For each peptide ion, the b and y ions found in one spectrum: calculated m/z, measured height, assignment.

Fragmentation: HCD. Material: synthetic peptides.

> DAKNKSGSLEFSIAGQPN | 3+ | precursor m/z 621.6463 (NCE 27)
133.061:6 y1|187.071:1 b2|230.114:100 y2|429.209:2 b4
557.304:1 b5|589.296:3 b11(2+)|632.812:8 b12(2+)|644.336:2 b6
689.354:8 b13(2+)|724.873:8 b14(2+)|753.383:4 b15(2+)|817.413:23 b16(2+)
901.474:1 b9|1030.516:1 b10|1177.585:1 b11

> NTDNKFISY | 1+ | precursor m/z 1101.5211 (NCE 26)
216.098:4 b2|445.168:12 b4|573.263:21 b5|657.361:9 y5
720.331:69 b6|771.404:12 y6|833.415:100 b7|886.430:5 y7
920.447:31 b8|987.478:3 y8

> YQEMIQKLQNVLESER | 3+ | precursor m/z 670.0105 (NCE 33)
175.119:23 y1|292.129:93 b2|304.162:4 y2|317.164:1 y5(2+)
391.194:43 y3|421.172:38 b3|520.236:47 y4|552.212:9 b4
608.338:36 y10(2+)|633.320:100 y5|665.296:4 b5|672.367:20 y11(2+)
728.910:20 y12(2+)|732.389:28 y6|793.355:3 b6|794.430:19 y13(2+)
846.432:64 y7|858.951:47 y14(2+)|921.450:1 b7|922.980:4 y15(2+)
974.490:69 y8|1034.534:4 b8|1087.574:77 y9|1215.669:34 y10
1343.728:16 y11|1456.812:1 y12